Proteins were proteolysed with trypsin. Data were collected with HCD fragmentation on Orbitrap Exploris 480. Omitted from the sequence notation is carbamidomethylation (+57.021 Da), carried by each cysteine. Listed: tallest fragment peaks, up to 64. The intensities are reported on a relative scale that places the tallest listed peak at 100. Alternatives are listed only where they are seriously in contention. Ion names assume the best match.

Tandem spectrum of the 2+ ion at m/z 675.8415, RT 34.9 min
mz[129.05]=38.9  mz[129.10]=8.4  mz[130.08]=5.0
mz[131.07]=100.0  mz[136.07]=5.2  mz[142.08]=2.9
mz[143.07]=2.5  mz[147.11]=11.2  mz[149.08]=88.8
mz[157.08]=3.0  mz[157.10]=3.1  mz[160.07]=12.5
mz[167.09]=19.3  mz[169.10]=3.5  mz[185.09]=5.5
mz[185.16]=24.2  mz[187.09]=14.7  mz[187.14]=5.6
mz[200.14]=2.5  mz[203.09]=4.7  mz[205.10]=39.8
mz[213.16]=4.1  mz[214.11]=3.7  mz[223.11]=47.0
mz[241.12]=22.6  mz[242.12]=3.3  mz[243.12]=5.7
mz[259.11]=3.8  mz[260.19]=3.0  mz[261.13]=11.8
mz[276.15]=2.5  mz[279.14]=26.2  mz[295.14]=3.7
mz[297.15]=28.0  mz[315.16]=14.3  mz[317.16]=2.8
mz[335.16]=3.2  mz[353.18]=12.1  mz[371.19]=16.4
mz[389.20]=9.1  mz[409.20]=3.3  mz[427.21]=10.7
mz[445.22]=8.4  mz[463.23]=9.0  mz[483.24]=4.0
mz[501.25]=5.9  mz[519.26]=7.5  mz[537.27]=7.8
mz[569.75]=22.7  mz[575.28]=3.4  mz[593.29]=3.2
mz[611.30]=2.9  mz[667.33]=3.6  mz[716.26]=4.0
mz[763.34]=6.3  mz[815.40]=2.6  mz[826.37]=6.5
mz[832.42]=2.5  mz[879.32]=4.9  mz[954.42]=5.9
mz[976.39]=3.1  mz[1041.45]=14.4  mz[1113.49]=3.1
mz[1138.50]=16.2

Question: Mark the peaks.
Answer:
y1: 147.11
y2: 260.19
y6: 826.37
y7: 954.42
y8: 1041.45
y9: 1138.50
y9^2: 569.75
b2: 213.16
y1-H2O: 129.10
y1-NH3: 130.08
a2: 185.16
immonium Y: 136.07

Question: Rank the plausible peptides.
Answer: VIPSQCENYIK, probability 0.99

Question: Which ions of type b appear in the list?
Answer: b2.

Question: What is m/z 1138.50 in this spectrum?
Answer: Peak m/z 1138.50 -> y9: the last 9 residues (PSQCENYIK), charge 1+.